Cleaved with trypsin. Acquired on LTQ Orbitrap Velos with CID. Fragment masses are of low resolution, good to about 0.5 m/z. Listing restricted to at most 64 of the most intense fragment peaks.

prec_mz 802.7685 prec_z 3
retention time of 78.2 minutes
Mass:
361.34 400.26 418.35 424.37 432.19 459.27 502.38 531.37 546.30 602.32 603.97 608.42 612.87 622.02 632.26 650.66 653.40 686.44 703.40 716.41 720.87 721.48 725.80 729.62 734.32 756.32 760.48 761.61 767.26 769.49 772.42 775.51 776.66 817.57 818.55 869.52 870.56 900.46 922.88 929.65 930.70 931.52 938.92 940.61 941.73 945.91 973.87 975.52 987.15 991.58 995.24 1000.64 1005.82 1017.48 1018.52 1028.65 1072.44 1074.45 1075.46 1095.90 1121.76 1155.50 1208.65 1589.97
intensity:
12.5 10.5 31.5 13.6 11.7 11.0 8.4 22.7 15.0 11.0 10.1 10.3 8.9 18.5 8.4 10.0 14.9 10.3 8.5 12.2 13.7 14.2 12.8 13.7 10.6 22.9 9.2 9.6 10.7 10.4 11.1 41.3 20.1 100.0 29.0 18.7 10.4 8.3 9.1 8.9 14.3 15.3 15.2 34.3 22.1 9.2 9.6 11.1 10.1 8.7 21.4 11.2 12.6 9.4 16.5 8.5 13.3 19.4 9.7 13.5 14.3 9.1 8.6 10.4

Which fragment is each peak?
| m/z | ion |
|---|---|
| 361.34 | y3 |
| 418.35 | y4 |
| 531.37 | y5 |
| 760.48 | y7 |
| 817.57 | y8 |
| 930.70 | y9 |
| 1017.48 | y10 |
| 769.49 | y15^2+ |
| 459.27 | b4 |
| 546.30 | b5 |
| 756.32 | b7 |
| 869.52 | b8 |
| 940.61 | b9 |
| 622.02 | b12^2+ |
| 1589.97 | b15 |
| 995.24 | b19^2+ |
| 400.26 | y4-H2O |
| 1000.64 | y10-NH3 |
| 612.87 | b12-H2O^2+ |
| 686.44 | b13-H2O^2+ |
| 929.65 | b18-H2O^2+ |
| 1121.76 | b22-H2O^2+ |
| 818.55 | y8 isotope |
| 870.56 | b8 isotope |
| 941.73 | b9 isotope |

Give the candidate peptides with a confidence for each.
* TPFISPLLASQSM[Oxidation]SIGTQIGTLK, high

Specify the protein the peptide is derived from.
Acrosin-binding protein (ACRBP, Q29016), residues 398 to 420; the same sequence is also encoded elsewhere (other genes: 1).

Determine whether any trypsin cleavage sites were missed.
Missed cleavages: none.